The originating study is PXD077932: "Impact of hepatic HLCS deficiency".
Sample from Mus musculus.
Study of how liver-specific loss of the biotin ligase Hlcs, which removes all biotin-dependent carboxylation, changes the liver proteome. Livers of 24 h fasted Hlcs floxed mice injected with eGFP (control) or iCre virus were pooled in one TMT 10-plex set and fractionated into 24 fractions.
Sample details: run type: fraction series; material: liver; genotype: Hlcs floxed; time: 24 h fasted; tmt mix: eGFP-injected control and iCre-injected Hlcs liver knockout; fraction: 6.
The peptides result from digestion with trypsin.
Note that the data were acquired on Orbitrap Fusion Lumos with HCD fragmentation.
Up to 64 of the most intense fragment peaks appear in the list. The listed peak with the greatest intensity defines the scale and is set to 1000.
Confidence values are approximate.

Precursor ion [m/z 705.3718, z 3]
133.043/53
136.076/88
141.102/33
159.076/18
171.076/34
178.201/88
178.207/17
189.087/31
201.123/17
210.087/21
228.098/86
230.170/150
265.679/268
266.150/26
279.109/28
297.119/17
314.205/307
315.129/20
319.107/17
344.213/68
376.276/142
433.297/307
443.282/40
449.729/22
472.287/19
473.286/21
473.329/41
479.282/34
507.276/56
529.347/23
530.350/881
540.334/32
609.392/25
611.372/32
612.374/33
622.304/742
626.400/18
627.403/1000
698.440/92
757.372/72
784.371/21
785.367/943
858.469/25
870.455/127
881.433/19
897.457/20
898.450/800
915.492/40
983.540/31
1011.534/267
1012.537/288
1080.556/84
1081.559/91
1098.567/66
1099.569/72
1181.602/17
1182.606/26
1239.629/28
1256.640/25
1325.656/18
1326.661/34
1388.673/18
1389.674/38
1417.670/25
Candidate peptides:
1) [+229.1629]-NYDYILSTGC[+57.0215]APPGK[+229.1629] - firm, 99%
Mods: a TMT 6/10/11-plex tag on the N-terminus, carbamidomethylation on C10 and a TMT 6/10/11-plex tag on K15
Elemental formula: C89[13C]8H150N20[15N]2O28S
Theoretical neutral mass: 2113.0920 Da
Precursor mass error: +0.8 ppm
Explained intensity: 90%
Bonds covered: 14 of 14
What each peak is: 133.043 -> immonium C(cam) | 136.076 -> immonium Y | 159.076 -> internal TG | 171.076 -> internal ST-H2O | 189.087 -> internal ST | 201.123 -> internal LS | 230.170 -> tag ion | 265.679 -> y3++ | 266.150 -> internal APP | 314.205 -> y4++ | 319.107 -> internal TGC[+57.0215] | 344.213 -> b1+ | 376.276 -> y1+ | 433.297 -> y2+ | 479.282 -> a2+ | 507.276 -> b2+ | 530.350 -> y3+ | 609.392 -> y4-H2O+ | 622.304 -> b3+ | 627.403 -> y4+ | 698.440 -> y5+ | 757.372 -> a4+ | 785.367 -> b4+ | 858.469 -> y6+ | 870.455 -> a5+ | 881.433 -> b5-NH3+ | 898.450 -> b5+ | 915.492 -> y7+ | 983.540 -> a6+ | 1011.534 -> b6+ | 1012.537 -> b6+ 13C | 1080.556 -> b7-H2O+ | 1081.559 -> b7-H2O+ 13C | 1098.567 -> b7+ | 1099.569 -> b7+ 13C | 1181.602 -> b8-H2O+ | 1256.640 -> b9+